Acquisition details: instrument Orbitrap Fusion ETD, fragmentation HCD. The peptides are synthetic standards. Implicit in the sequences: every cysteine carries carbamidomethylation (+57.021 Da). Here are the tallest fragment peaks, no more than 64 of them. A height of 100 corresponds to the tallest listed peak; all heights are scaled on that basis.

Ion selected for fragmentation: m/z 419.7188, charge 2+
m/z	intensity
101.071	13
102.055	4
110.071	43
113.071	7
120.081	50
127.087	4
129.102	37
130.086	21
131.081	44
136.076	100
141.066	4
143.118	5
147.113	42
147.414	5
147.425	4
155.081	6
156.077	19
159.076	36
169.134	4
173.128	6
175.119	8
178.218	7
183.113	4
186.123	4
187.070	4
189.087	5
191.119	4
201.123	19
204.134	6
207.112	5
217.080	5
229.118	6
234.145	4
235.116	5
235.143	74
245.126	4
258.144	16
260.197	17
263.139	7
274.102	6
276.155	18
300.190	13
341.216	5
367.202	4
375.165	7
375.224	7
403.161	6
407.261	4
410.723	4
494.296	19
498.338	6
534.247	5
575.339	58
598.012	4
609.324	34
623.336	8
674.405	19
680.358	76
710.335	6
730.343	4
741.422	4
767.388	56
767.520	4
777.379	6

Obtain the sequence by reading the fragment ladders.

The precursor is at m/z 419.7188, its charge is 2+, and its neutral mass is 837.423 Da.

y ladder (C-terminus first), start = water + proton (19.018):
y1 147.113: +128.095 = K
y2 260.197: +113.084 = L/I
y3 407.261: +147.064 = F
y4 494.296: +87.035 = S
y5 609.324: +115.028 = D
y6 680.358: +71.034 = A
y7 767.388: +87.030 = S
From the last y ion to the whole peptide (MH+): 71.04 = A

Matched to ASADSFIK, 837.423 Da calc. Note that the steps do not separate L from I.

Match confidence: 99%
Peak identities:
680.358 → y6
767.388 → y7
120.081 → F immonium
131.081 → a2
147.113 → y1
129.102 → y1-18
159.076 → b2
609.324 → y5
130.086 → y1-17
494.296 → y4
260.197 → y2
274.102 → int SAD
141.066 → b2-18
407.261 → y3